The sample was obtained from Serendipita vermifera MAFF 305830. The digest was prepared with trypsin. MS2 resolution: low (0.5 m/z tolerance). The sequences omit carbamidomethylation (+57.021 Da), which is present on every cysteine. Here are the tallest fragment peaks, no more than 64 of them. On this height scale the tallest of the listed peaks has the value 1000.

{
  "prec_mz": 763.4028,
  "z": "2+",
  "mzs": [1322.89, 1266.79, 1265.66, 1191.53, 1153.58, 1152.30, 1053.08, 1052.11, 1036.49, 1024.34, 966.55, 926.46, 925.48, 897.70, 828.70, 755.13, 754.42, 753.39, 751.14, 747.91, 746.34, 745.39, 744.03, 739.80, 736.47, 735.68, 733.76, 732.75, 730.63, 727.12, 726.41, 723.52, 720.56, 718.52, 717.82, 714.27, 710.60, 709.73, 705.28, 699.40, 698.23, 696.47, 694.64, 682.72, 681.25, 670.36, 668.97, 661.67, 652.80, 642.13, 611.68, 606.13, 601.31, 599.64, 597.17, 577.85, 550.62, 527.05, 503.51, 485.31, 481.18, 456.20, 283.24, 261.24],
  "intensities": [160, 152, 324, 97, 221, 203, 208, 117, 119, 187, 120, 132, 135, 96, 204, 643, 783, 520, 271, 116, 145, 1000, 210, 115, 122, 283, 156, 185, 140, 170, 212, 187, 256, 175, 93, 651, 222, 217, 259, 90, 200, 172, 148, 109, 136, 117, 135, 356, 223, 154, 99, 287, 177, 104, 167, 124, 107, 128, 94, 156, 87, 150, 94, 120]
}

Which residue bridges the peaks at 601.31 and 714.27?
Observed 112.96, residue mass 113.08, matched to leucine or isoleucine (L/I).

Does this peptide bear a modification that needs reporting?
No, none to report.

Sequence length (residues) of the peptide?
15 residues long.

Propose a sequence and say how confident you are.
VSEGTSHNIVQIGGK
Confidence in the match: 0.99

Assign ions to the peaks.
754.42 precursor-H2O 2+
714.27 y(7)
661.67 b(13) 2+ or y(13)-H2O 2+
1265.66 b(12)
1153.58 y(11)
698.23 b(7)
1024.34 b(10)
601.31 y(6)
485.31 y(5)-NH3
1266.79 b(12) isotope
456.20 b(5)-H2O
925.48 b(9)
261.24 y(3)
699.40 b(7) isotope

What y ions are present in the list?
y3, y6, y7 and y11.